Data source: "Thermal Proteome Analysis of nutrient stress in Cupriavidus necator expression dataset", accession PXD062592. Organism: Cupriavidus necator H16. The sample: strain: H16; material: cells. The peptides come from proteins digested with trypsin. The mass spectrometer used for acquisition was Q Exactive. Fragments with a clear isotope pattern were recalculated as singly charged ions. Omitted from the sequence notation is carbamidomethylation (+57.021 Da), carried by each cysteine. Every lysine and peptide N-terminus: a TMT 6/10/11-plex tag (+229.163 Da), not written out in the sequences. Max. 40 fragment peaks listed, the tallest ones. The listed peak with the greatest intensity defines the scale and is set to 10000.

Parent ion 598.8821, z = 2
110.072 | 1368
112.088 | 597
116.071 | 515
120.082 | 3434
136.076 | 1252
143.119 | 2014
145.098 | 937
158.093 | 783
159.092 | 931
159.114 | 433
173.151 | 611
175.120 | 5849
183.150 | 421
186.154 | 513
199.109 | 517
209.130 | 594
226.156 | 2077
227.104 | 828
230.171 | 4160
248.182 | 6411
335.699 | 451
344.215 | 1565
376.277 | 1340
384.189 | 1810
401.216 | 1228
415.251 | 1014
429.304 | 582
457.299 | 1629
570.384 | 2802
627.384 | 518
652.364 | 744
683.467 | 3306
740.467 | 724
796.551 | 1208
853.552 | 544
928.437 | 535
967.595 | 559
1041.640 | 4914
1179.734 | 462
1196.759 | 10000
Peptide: NLLLIPER (confidence 0.99)
Modified residues: only the fixed ones
Mass error: +0.4 ppm
Share of listed intensity explained: 53%
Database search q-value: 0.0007
From protein: Gamma-glutamate-cysteine ligase (gshA, Q0KEU8)
Precursor neutral mass: 1195.750 Da
Stretches of unproven order: P6-E7
Fragment ions:
| m/z | ion |
|---|---|
| 112.088 | immonium R-NH3 |
| 158.093 | y1-NH3+ |
| 175.120 | y1+ |
| 230.171 | whole tag |
| 344.215 | b1+ |
| 384.189 | y3-NH3+ |
| 401.216 | y3+ |
| 429.304 | a2+ |
| 457.299 | b2+ |
| 570.384 | b3+ |
| 627.384 | y5+ |
| 683.467 | b4+ |
| 740.467 | y6+ |
| 796.551 | b5+ |
| 853.552 | y7+ |
| 1196.759 | parent+ |